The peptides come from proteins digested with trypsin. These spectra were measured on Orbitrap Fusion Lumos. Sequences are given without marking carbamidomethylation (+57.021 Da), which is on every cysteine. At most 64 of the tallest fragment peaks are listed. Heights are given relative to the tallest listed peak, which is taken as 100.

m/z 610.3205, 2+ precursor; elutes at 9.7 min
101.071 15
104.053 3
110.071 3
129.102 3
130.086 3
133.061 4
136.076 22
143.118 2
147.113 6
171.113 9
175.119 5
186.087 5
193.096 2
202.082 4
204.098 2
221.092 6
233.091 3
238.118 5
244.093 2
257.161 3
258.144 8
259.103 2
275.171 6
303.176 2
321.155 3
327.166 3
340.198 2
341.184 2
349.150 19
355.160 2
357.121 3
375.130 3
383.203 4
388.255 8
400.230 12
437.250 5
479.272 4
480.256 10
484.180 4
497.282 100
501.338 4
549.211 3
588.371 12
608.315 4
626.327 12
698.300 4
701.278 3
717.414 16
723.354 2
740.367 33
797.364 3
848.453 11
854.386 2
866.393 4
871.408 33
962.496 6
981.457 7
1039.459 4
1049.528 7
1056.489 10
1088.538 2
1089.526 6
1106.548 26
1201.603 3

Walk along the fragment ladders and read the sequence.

Taking the precursor at m/z 610.3205 with its charge of 2+, we get a neutral mass of 1218.626 Da.

The y ions, taken from the C-terminus, build up from water plus a proton (19.018):
y1 147.113: +128.095 = K
y2 275.171: +128.058 = Q
y3 388.255: +113.084 = L/I
y4 501.338: +113.083 = L/I
y5 588.371: +87.033 = S
y6 717.414: +129.043 = E
y7 848.453: +131.039 = M
y8 962.496: +114.043 = N
y9 1049.528: +87.032 = S
y10 1106.548: +57.020 = G
Subtract the last y ion from the whole peptide (MH+): 113.09 = L/I

Start at 1.007 (a proton) and follow the b series from the N-terminus:
b2 171.113: +170.106 = maybe A + V, or G + L/I; order not shown
b3 258.144: +87.031 = S

The peptide comes out as IGSNMESLLQK, calculated mass 1218.628 Da. These steps cannot tell L from I.

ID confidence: 99%
Annotated peaks: {"Q immonium": 101.071, "M immonium": 104.053, "y1-H2O": 129.102, "y1-NH3": 130.086, "a2": 143.118, "y1": 147.113, "b2": 171.113, "y2-H2O": 257.161, "b3": 258.144, "internal GSN": 259.103, "y2": 275.171, "b4-NH3": 355.160, "internal NME-H2O": 357.121, "internal NME": 375.130, "y3": 388.255, "y4": 501.338, "y5": 588.371, "y6": 717.414, "y7": 848.453, "y8": 962.496, "y9": 1049.528, "y10-H2O": 1088.538, "y10-NH3": 1089.526, "y10": 1106.548}